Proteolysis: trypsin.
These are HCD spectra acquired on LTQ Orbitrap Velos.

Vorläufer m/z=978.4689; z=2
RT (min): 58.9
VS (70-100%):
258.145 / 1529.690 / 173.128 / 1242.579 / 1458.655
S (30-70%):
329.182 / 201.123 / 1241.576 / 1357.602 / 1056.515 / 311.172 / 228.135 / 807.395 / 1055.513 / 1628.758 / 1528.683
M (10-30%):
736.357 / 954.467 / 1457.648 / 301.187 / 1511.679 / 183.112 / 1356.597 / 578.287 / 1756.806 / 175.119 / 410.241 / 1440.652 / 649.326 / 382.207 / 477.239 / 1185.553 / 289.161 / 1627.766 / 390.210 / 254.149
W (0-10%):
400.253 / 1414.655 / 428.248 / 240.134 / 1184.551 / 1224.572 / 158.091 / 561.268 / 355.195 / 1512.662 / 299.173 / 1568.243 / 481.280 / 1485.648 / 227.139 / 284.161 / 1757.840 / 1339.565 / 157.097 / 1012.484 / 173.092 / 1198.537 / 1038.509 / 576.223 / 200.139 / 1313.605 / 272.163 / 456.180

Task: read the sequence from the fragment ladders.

The precursor ion (m/z 978.4689, charge 2+) has a neutral mass of 1954.923 Da.

y ions in order from the C-terminus, measured from water plus a proton (19.018):
y1 175.119: +156.101 = R
y(n) 289.161: +114.042 = a mass that would fit N, or G + G
y(n) 390.210: +101.049 = T
y(n) 477.239: +87.029 = S
y(n) 578.287: +101.048 = T
y(n) 649.326: +71.039 = A
y(n) 736.357: +87.031 = S
y(n) 807.395: +71.038 = A
y(n) 954.467: +147.072 = F
y(n) 1055.513: +101.046 = T
y(n) 1184.551: +129.038 = E
y(n) 1241.576: +57.025 = G
y(n) 1356.597: +115.021 = D
y(n) 1457.648: +101.051 = T
y(n) 1528.683: +71.035 = A
y(n) 1627.766: +99.083 = V
From the end of the y ladder to the whole peptide (MH+): 328.16 = a gap (residues unknown)

b-ion ladder, read starting at the N-terminus, from a single proton (1.007):
b2 201.123: +200.116 = a gap that may be L/I + S, or T + V (this step gives no order)
b3 258.145: +57.022 = G
b4 329.182: +71.037 = A
b5 428.248: +99.066 = V

That gives [200.116 Da]GAVATDGETFASATST[114.042 Da]R; these steps do not settle the rest.

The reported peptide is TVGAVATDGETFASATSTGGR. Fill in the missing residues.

200.116: TV, 200.116 by calculation
114.042: GG, 114.043 by calculation
Peptide mass: 1954.923 Da (calculated).

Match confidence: confident
Ion assignments:
m/z 175.119: y1
m/z 289.161: y3
m/z 390.210: y4
m/z 477.239: y5
m/z 578.287: y6
m/z 649.326: y7
m/z 736.357: y8
m/z 807.395: y9
m/z 954.467: y10
m/z 1055.513: y11
m/z 1184.551: y12
m/z 1241.576: y13
m/z 1356.597: y14
m/z 1457.648: y15
m/z 1528.683: y16
m/z 1627.766: y17
m/z 201.123: b2
m/z 258.145: b3
m/z 329.182: b4
m/z 428.248: b5
m/z 158.091: y1-NH3
m/z 561.268: y6-NH3
m/z 1339.565: y14-NH3
m/z 183.112: b2-H2O
m/z 240.134: b3-H2O
m/z 311.172: b4-H2O
m/z 410.241: b5-H2O
m/z 481.280: b6-H2O
m/z 173.128: a2
m/z 301.187: a4
m/z 400.253: a5
m/z 157.097: internal VG
m/z 173.092: internal AT
m/z 228.135: internal VGA
m/z 254.149: internal VAT-H2O
m/z 272.163: internal VAT
m/z 299.173: internal GAVA
m/z 1185.553: y12 M+1